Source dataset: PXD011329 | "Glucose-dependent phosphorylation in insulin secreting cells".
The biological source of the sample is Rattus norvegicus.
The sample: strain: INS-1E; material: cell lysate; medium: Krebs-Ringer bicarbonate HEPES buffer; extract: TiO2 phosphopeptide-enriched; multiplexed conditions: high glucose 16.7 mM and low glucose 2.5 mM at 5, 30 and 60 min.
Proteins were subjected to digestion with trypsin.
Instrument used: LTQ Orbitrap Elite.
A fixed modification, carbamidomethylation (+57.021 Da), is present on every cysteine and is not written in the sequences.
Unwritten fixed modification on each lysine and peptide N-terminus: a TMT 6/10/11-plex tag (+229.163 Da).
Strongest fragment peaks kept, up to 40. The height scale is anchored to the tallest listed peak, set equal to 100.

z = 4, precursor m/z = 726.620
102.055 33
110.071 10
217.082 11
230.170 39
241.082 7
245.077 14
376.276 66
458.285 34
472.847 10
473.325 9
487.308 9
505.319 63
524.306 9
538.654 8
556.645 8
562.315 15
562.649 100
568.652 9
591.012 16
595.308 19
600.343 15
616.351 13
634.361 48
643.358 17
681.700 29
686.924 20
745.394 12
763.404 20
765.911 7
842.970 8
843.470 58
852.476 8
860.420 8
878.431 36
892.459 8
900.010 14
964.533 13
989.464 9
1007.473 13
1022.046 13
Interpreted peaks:
376.276: y_1
505.319: y_2
843.470: b_9-H3PO4++
634.361: y_3
230.170: whole tag
878.431: y_5
458.285: b_6+++
102.055: imm(E)
686.924: b_6++
763.404: y_4
595.308: b_9+++
900.010: b_10-H3PO4++
245.077: int(ED)
964.533: b_11-H3PO4++
616.351: y_3-H2O
1007.473: y_6
1022.046: b_12-H3PO4++
745.394: y_4-H2O
217.082: int(SE)
472.847: b_2++
487.308: y_2-H2O
989.464: y_6-H2O
860.420: y_5-H2O
892.459: b_9++
Call: KKPSEDES(ph)DLEDEEEK
ID confidence: 0.95
Elemental formula: C109[13C]16H204N23[15N]4O48P | Calculated mass: 2902.4508 Da | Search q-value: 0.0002 | Precursor neutral mass: 2902.451 Da